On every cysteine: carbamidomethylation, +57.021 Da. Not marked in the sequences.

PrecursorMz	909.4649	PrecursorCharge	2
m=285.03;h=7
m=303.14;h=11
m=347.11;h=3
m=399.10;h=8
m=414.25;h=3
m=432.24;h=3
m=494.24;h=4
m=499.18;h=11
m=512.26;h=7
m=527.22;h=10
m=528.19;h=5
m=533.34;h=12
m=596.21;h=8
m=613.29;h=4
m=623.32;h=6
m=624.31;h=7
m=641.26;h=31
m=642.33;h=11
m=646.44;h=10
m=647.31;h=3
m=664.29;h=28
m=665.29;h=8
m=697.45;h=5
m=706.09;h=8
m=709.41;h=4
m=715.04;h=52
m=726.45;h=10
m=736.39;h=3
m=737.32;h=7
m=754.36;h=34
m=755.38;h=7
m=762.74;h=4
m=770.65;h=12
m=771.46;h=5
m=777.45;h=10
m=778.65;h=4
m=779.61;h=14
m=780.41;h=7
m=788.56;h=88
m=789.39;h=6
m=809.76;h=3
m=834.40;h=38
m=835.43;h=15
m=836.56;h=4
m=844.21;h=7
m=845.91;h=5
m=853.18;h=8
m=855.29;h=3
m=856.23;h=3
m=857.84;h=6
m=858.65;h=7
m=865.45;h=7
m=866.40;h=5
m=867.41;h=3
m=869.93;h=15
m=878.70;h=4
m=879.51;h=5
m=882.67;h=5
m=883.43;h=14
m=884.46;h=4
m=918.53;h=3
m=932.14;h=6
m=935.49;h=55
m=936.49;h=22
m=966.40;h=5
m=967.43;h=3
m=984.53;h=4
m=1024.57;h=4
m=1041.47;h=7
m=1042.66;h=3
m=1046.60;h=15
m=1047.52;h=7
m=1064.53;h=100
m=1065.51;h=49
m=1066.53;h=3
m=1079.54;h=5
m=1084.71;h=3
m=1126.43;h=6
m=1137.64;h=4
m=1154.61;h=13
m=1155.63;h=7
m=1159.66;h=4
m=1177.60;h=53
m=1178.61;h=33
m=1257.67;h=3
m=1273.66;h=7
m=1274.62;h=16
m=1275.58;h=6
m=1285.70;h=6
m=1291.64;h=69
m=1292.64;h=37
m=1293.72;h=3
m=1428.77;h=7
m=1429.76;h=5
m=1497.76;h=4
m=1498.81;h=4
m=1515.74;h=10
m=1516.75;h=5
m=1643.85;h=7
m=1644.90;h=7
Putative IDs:
#1 LEFHNIETGIMTEKR [99%]
Formula: C79H128N22O25S
Monoisotopic mass: 1816.9142 Da
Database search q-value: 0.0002
Peak annotations: 303.14 y2 | 432.24 y3 | 533.34 y4 | 664.29 y5 | 777.45 y6 | 834.40 y7 | 935.49 y8 | 1064.53 y9 | 1177.60 y10 | 1291.64 y11 | 646.44 y11^2 | 1428.77 y12 | 715.04 y12^2 | 788.56 y13^2 | 527.22 b4 | 641.26 b5 | 754.36 b6 | 883.43 b7 | 984.53 b8 | 1041.47 b9 | 1154.61 b10 | 1285.70 b11 | 1515.74 b13 | 1643.85 b14 | 414.25 y3-H2O | 918.53 y8-NH3 | 1046.60 y9-H2O | 1159.66 y10-H2O | 1273.66 y11-H2O | 1274.62 y11-NH3 | 706.09 y12-H2O^2 | 779.61 y13-H2O^2 | 623.32 b5-H2O | 624.31 b5-NH3 | 736.39 b6-H2O | 737.32 b6-NH3 | 865.45 b7-H2O | 966.40 b8-H2O | 1497.76 b13-H2O | 499.18 a4 | 613.29 a5 | 726.45 a6 | 528.19 b4 isotope | 642.33 b5 isotope | 665.29 y5 isotope | 755.38 b6 isotope | 778.65 y6 isotope | 835.43 y7 isotope | 884.46 b7 isotope | 936.49 y8 isotope | 1042.66 b9 isotope | 1065.51 y9 isotope | 1155.63 b10 isotope | 1178.61 y10 isotope | 1275.58 y11-NH3 isotope | 1292.64 y11 isotope | 1429.76 y12 isotope | 1516.75 b13 isotope | 1644.90 b14 isotope

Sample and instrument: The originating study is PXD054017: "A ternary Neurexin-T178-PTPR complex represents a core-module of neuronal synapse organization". Species listed for the study: Mus musculus and Rattus norvegicus. Experimental condition: material: brain membrane fraction; treatment: affinity purification with anti-NRX3; method: Orbitrap Elite, CID top10. Proteolytic enzyme: trypsin. Fragment masses are of low resolution, good to about 0.5 m/z.